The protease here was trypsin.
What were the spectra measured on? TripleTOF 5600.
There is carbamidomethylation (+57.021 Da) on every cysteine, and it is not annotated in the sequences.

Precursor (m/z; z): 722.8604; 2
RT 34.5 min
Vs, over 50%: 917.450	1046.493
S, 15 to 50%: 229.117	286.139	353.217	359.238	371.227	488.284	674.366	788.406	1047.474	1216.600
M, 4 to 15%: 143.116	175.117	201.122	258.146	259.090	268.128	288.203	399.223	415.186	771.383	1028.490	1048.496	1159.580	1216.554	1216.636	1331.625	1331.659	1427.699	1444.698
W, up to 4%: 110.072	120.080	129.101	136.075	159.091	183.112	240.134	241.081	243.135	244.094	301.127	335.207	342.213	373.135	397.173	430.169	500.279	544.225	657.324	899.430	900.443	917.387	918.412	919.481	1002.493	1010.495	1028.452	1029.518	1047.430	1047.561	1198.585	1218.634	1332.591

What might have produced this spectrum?
LDGIEENWEALR 0.99

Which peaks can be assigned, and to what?
* 159.091 = imm. W
* 175.117 = y1
* 201.122 = a2
* 229.117 = b2
* 243.135 = int IE
* 244.094 = int EN
* 258.146 = a3
* 268.128 = b3-H2O
* 286.139 = b3
* 288.203 = y2
* 342.213 = y3-NH3
* 359.238 = y3
* 371.227 = a4
* 373.135 = int EEN
* 399.223 = b4
* 415.186 = int DGIE
* 488.284 = y4
* 674.366 = y5
* 771.383 = y6-NH3
* 788.406 = y6
* 899.430 = y7-H2O
* 917.450 = y7
* 1028.490 = y8-H2O
* 1046.493 = y8
* 1159.580 = y9
* 1198.585 = y10-H2O
* 1216.600 = y10
* 1331.625 = y11